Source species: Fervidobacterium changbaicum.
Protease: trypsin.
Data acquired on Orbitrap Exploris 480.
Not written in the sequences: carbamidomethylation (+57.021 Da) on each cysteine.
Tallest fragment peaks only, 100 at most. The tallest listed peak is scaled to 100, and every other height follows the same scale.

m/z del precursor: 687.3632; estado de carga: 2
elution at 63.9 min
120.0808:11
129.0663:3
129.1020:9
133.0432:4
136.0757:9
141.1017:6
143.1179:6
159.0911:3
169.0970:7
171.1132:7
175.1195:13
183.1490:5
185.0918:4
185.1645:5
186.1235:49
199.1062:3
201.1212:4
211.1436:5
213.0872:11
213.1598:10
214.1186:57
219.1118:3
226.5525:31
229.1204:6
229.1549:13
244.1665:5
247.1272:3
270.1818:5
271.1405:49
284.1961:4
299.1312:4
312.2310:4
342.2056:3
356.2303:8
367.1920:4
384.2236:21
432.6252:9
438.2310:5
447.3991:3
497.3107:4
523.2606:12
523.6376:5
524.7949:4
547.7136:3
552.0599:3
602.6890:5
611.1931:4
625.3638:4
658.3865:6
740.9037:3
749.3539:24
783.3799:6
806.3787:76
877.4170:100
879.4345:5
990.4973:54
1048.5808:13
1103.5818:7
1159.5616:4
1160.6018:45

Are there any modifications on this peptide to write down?
No modifications to list.

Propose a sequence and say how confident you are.
NVGLIAGPEGGFSR (secure)

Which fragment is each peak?
175.1195 -> y1 | 523.2606 -> y5 | 749.3539 -> y7 | 806.3787 -> y8 | 877.4170 -> y9 | 990.4973 -> y10 | 1103.5818 -> y11 | 1160.6018 -> y12 | 214.1186 -> b2 | 271.1405 -> b3 | 384.2236 -> b4 | 497.3107 -> b5 | 625.3638 -> b7 | 367.1920 -> b4-NH3 | 186.1235 -> a2 | 356.2303 -> a4 | 129.0663 -> AG internal | 143.1179 -> GL-CO internal | 171.1132 -> GL internal | 270.1818 -> VGL internal | 284.1961 -> GLI internal | 120.0808 -> immonium F